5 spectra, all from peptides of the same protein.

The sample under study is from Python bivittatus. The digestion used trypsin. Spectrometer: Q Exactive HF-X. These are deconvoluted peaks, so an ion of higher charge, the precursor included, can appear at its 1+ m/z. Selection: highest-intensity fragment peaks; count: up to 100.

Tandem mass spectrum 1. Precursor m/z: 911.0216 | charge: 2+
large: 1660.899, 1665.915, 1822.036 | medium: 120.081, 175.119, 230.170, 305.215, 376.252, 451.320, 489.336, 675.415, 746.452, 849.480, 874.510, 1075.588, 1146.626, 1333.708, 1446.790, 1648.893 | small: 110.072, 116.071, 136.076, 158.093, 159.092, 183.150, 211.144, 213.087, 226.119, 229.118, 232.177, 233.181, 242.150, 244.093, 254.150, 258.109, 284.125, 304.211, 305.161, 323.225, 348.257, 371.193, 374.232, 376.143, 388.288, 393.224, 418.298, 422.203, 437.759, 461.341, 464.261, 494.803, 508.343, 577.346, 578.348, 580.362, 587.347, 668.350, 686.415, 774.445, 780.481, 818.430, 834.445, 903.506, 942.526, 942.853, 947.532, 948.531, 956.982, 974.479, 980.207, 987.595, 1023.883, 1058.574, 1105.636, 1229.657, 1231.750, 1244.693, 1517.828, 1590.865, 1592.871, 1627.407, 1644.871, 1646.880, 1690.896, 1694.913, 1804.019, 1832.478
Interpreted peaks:
175.119  y1+
393.224  y3+
464.261  y4+
577.346  y5+
834.445  y7+
947.532  y8+
1075.588  y9+
1146.626  y10+
376.252  b1+
489.336  b2+
675.415  b3+
746.452  b4+
874.510  b5+
987.595  b6+
1244.693  b8+
158.093  y1-NH3+
305.161  y2-NH3+
348.257  a1+
461.341  a2+
371.193  int LQE
120.081  F immonium
159.092  W immonium
305.215  whole tag
Suggested sequence: (tmtpro)-ALWAQLQELAAFR 99%

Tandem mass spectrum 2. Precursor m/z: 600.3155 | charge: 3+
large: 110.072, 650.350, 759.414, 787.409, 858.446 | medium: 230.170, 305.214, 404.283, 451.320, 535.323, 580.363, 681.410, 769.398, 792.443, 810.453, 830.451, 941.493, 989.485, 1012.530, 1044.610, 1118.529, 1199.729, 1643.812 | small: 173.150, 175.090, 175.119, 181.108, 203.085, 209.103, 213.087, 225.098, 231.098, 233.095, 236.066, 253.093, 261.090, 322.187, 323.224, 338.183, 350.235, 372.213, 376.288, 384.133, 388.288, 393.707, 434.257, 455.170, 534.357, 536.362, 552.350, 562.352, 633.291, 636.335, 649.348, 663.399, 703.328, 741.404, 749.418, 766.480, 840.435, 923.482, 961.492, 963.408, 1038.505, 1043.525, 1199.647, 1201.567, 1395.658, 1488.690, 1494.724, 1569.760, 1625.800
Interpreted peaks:
451.320  y1+
580.363  y2+
681.410  y3+
810.453  y4+
941.493  y5+
1012.530  y6+
1395.658  y9+
404.283  b1+
535.323  b2+
650.350  b3+
787.409  b4+
858.446  b5+
989.485  b6+
1118.529  b7+
562.352  y2-H2O+
663.399  y3-H2O+
792.443  y4-H2O+
923.482  y5-H2O+
769.398  b4-H2O+
840.435  b5-H2O+
1201.567  b8-H2O+
376.288  a1+
759.414  a4+
830.451  a5+
961.492  a6+
175.090  int AM-CO
181.108  int HA-CO
203.085  int AM
209.103  int HA
213.087  int ET-H2O
225.098  int DH-CO
231.098  int ET
233.095  int ME-CO
253.093  int DH
261.090  int ME
384.133  int MDH
455.170  int MDHA
110.072  H immonium
305.214  whole tag
Suggested sequence: (tmtpro)-VMDHAMETEK(tmtpro) 99%

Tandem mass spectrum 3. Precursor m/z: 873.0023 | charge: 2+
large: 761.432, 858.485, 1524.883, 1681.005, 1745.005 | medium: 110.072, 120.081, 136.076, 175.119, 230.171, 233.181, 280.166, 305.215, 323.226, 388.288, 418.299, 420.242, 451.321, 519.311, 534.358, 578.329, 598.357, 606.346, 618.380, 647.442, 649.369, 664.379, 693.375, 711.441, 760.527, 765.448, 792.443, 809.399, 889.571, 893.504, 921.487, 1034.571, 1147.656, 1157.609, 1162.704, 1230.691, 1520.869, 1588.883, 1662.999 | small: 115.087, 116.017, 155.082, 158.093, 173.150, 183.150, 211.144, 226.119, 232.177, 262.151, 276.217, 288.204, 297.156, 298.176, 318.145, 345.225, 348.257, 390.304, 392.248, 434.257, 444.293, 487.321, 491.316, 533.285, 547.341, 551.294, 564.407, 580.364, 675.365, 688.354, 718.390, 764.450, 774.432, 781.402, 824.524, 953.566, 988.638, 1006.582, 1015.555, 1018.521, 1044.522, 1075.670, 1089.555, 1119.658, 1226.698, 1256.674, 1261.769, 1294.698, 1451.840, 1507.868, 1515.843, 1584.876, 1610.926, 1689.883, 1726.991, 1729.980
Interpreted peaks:
451.321  y1+
598.357  y2+
711.441  y3+
824.524  y4+
953.566  y5+
1226.698  y8+
420.242  b1+
519.311  b2+
606.346  b3+
693.375  b4+
792.443  b5+
921.487  b6+
1034.571  b7+
1147.656  b8+
1294.698  b9+
534.358  y2-CH4SO+
647.442  y3-CH4SO+
760.527  y4-CH4SO+
889.571  y5-CH4SO+
988.638  y6-CH4SO+
1075.670  y7-CH4SO+
1162.704  y8-CH4SO+
1261.769  y9-CH4SO+
675.365  b4-H2O+
774.432  b5-H2O+
1230.691  b9-CH4SO+
392.248  a1+
491.316  a2+
764.450  a5+
1006.582  a7+
1119.658  a8+
1745.005  p+
305.215  whole tag
Suggested sequence: (tmtpro)-DVSSVELLM(ox)K(tmtpro) 99%

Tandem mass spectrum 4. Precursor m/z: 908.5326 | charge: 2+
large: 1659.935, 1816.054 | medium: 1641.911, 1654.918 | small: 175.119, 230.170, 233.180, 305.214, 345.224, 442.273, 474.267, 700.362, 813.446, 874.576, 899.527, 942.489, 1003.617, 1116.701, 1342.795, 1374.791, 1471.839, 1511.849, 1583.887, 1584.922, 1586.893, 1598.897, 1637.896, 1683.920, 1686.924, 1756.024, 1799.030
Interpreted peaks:
175.119  y1+
345.224  y3+
474.267  y4+
700.362  y6+
813.446  y7+
942.489  y8+
1374.791  y9+
442.273  b1+
874.576  b2+
1003.617  b3+
1116.701  b4+
1342.795  b6+
1471.839  b7+
1584.922  b8+
899.527  p-H2O++
1816.054  p+
305.214  whole tag
Suggested sequence: (tmtpro)-HK(tmtpro)ELPEELGR 99%

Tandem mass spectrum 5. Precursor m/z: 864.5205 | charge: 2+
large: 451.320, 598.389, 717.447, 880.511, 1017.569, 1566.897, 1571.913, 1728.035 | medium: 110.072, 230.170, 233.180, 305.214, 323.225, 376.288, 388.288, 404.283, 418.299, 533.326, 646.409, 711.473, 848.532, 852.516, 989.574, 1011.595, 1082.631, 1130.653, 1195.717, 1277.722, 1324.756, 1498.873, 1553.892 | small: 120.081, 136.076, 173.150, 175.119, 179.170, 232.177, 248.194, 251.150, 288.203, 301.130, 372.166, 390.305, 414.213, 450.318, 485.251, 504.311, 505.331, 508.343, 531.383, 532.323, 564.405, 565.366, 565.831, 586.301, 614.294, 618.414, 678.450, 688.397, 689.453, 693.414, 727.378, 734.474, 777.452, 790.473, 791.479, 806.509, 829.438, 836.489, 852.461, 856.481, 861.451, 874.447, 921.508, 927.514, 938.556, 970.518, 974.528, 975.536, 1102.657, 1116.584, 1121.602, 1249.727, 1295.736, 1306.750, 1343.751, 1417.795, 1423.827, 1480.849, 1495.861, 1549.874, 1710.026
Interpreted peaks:
451.320  y1+
598.389  y2+
711.473  y3+
848.532  y4+
1011.595  y5+
1082.631  y6+
1195.717  y7+
1324.756  y8+
404.283  b1+
533.326  b2+
646.409  b3+
717.447  b4+
880.511  b5+
1017.569  b6+
1130.653  b7+
565.831  b7++
1277.722  b8+
1306.750  y8-H2O+
376.288  a1+
505.331  a2+
618.414  a3+
689.453  a4+
852.516  a5+
989.574  a6+
1102.657  a7+
1249.727  a8+
1728.035  p+
251.150  int HL
301.130  int YH
372.166  int AYH
414.213  int YHL
485.251  int LAYH
110.072  H immonium
120.081  F immonium
136.076  Y immonium
305.214  whole tag
Suggested sequence: (tmtpro)-VELAYHLFK(tmtpro) 99%

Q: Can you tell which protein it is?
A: Spectrin beta chain, erythrocytic-like (LOC103067093, A0A9F2WA83).